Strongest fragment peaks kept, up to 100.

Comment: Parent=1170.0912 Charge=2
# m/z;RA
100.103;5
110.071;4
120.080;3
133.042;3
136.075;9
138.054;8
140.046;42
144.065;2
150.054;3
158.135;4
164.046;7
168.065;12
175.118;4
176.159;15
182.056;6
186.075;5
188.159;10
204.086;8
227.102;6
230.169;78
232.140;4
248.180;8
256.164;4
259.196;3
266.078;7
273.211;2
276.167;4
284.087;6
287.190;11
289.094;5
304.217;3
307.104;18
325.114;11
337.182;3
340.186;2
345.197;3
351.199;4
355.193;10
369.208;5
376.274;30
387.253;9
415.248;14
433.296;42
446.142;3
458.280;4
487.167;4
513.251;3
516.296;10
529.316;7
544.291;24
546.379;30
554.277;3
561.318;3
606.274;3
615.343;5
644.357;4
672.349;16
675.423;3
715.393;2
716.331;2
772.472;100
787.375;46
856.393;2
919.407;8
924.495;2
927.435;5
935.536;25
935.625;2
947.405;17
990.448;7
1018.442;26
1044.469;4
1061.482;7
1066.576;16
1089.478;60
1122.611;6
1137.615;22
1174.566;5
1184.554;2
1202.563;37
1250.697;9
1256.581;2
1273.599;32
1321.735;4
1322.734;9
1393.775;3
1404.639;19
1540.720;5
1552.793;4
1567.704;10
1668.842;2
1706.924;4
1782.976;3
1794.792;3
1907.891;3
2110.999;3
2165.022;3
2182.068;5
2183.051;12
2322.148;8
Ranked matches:
  (tmt)-GQEQDC(cam)AAIAMYPELGK(tmt) (99%)
Modified residues: a TMT 6/10/11-plex tag on the N-terminus, carbamidomethylation on C6 and a TMT 6/10/11-plex tag on K17
Formula: C95[13C]8H165N23[15N]2O32S2
Precursor error: -1.0 ppm
Explained intensity: 68%
From protein: Uncharacterized protein (NEMVEDRAFT_v1g212709, A7SIA9)
Taxon: Nematostella vectensis
Neutral mass: 2338.168 Da
Order taken from the database: none
Explained peaks: 133.042 is imm. C(cam), 136.075 is imm. Y, 227.102 is internal PE, 230.169 is cleaved tag, 256.164 is internal AAI, 259.196 is a_1, 287.190 is b_1, 340.186 is internal PEL, 376.274 is y_1, 387.253 is a_2, 415.248 is b_2, 433.296 is y_2, 516.296 is a_3, 544.291 is b_3, 546.379 is y_3, 644.357 is a_4, 672.349 is b_4, 675.423 is y_4, 772.472 is y_5, 787.375 is b_5, 919.407 is a_6, 935.536 is y_6, 947.405 is b_6, 990.448 is a_7, 1018.442 is b_7, 1061.482 is a_8, 1066.576 is y_7, 1089.478 is b_8, 1137.615 is y_8, 1174.566 is a_9, 1184.554 is b_9-H2O, 1202.563 is b_9, 1250.697 is y_9, 1256.581 is b_10-NH3, 1273.599 is b_10, 1321.735 is y_10, 1404.639 is b_11, 1552.793 is y_12, 1567.704 is b_12, 1907.891 is y_15-NH3

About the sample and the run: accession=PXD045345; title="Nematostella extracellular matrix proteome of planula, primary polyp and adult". Derived from Nematostella vectensis. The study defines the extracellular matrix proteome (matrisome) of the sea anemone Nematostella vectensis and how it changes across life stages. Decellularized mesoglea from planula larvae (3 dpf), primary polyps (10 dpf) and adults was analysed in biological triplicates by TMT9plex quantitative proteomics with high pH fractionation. Sample details: material: decellularized mesoglea (extracellular matrix). The protease used was trypsin. Spectrometer: Q Exactive.